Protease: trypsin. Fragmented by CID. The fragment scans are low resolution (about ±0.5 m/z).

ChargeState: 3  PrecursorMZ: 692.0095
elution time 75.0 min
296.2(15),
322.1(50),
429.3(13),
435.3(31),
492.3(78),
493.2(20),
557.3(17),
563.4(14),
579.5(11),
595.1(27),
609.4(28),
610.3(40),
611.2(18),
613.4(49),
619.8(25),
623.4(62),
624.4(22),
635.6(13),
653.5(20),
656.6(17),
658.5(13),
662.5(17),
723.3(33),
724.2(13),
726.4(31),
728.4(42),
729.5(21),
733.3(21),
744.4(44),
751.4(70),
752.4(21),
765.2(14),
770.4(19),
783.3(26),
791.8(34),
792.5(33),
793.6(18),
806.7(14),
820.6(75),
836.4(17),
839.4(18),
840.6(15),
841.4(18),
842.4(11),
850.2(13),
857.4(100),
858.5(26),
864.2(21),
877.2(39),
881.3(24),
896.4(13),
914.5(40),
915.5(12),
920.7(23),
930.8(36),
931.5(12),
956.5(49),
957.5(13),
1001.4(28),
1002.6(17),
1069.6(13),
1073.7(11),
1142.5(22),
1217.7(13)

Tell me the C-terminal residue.
R = arginine.

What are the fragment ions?
322.1	y2 +FR
435.3	y3 +I
492.3	y4 +G
623.4	y5 +M
751.4	y6 +Q
914.5	y7 +Y
1001.4	y8 +S
609.4	y10++ +SE
744.4	b7
857.4	b8 +I
662.5	b12++
726.4	b13++ +Q
791.8	b14++ +M
820.6	b15++ +G
877.2	b16++ +I
733.3	y6-H2O
896.4	y7-H2O
839.4	b8-H2O
1142.5	b11-H2O
493.2	y4 13C
624.4	y5 13C
752.4	y6 13C
858.5	b8 13C
915.5	y7 13C
1002.6	y8 13C

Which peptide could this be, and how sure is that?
{"QAC(cam)TLLGISESYQMGIFR": "confident"}

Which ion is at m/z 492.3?
The m/z 492.3 peak is y4, meaning the last 4 residues (GIFR), charge 1+.

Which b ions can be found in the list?
b7, b8, b12, b13, b14, b15 and b16.